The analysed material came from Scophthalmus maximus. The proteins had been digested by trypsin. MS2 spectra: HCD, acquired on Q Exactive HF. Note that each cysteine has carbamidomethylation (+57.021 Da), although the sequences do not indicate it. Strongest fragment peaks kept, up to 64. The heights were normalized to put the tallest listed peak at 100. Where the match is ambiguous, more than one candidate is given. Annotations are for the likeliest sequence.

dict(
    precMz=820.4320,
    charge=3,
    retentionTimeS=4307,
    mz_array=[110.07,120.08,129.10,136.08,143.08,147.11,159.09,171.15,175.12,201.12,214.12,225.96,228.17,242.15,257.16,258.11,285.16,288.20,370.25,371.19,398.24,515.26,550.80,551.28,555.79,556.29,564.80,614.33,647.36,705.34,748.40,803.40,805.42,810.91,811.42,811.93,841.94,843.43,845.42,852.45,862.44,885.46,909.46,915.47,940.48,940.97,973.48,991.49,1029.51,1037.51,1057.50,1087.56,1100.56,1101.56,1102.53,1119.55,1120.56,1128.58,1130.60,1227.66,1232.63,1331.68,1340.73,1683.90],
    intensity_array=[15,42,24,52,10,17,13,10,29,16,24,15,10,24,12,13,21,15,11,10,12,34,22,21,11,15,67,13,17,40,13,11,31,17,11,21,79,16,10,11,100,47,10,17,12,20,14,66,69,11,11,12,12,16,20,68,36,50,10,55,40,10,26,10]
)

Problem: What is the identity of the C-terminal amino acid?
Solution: Residue: arginine (R).

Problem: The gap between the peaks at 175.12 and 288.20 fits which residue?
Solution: A residue mass of 113.08, that of leucine or isoleucine (L/I), matches the observed gap of 113.08.

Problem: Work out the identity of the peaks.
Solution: y1 +R = 175.12; y2 +I = 288.20; y5 +MVE = 647.36; y6 +T = 748.40; y7 +G = 805.42; y8 +G = 862.44; y9 +E = 991.49; y10 +Q = 1119.55; y11 +I = 1232.63; y12 +V = 1331.68; b6 = 705.34; b8 +PI = 915.47; b9 +N = 1029.51; b9++ = 515.26; b10 +V = 1128.58; b10++ = 564.80; b11 +V = 1227.66; b11++ = 614.33; b12 +I = 1340.73; y8-NH3 = 845.42; y9-H2O = 973.48; y10-NH3 = 1102.53; y10-H2O++ = 551.28; b10-H2O++ = 555.79; b10-NH3++ = 556.29; int(NV) = 214.12; int(IQ) = 242.15; int(QE) = 258.11; int(IQE) = 371.19; H immonium = 110.07; F immonium = 120.08; Y immonium = 136.08

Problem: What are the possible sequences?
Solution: SVYAHFPINVVIQEGGTMVEIR
Confidence in the match: firm, 99%